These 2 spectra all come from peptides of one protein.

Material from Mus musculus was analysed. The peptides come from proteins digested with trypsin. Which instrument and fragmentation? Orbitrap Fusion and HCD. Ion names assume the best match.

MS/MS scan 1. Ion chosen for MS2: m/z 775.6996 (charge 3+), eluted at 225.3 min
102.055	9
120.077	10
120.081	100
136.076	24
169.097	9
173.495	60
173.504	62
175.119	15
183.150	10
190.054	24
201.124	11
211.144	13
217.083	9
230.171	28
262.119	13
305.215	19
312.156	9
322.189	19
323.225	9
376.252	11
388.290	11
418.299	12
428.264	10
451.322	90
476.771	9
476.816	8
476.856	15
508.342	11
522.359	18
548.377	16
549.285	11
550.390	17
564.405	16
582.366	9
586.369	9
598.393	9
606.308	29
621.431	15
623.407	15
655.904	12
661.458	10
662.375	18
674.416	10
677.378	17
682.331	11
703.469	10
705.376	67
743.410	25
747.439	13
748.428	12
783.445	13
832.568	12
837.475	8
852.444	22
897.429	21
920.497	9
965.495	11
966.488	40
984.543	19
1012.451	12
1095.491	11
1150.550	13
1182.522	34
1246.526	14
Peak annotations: 102.055 = Imm-E | 120.081 = Imm-F | 175.119 = y1 | 305.215 = cleaved tag | 322.189 = y2 | 549.285 = b2 | 606.308 = b3 | 677.378 = a4 | 682.331 = y5 | 705.376 = b4 | 852.444 = b5 | 897.429 = y7 | 966.488 = b6 | 1012.451 = y8 | 1095.491 = y9-CH4SO | 1182.522 = y10-CH4SO | 1246.526 = y10
Ranking: {"(tmtpro)-EDGVFNISM(ox)DNTC(cam)SLFR": "confident, 99%"}

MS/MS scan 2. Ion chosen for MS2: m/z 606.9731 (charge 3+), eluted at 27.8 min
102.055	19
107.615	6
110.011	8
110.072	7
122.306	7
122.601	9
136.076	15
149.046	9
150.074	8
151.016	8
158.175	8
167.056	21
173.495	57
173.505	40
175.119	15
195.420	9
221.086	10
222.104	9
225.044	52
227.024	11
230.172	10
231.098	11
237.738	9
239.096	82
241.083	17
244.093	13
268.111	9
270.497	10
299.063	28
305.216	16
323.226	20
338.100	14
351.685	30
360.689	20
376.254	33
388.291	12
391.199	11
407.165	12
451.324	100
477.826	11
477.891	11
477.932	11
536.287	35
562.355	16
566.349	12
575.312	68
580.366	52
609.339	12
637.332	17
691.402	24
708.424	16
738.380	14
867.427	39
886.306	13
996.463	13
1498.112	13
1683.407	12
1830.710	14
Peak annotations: 102.055 = Imm-E | 305.216 = cleaved tag | 376.254 = b1 | 451.324 = y1 | 536.287 = b2 | 562.355 = y2-H2O | 580.366 = y2 | 609.339 = a3 | 637.332 = b3 | 691.402 = y3-NH3 | 708.424 = y3 | 738.380 = b4 | 867.427 = b5 | 996.463 = b6
Ranking: {"(tmtpro)-AC(cam)TTEEDQEK(tmtpro)": "confident, 99%"}

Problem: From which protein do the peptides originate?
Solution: GMP synthase [glutamine-hydrolyzing] (Gmps, Q3THK7).

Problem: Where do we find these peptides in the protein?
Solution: EDGVFNISMDNTCSLFR (125-141), ACTTEEDQEK (488-497).

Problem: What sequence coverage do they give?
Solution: The coverage comes to 27 of 693 residues, or 4%.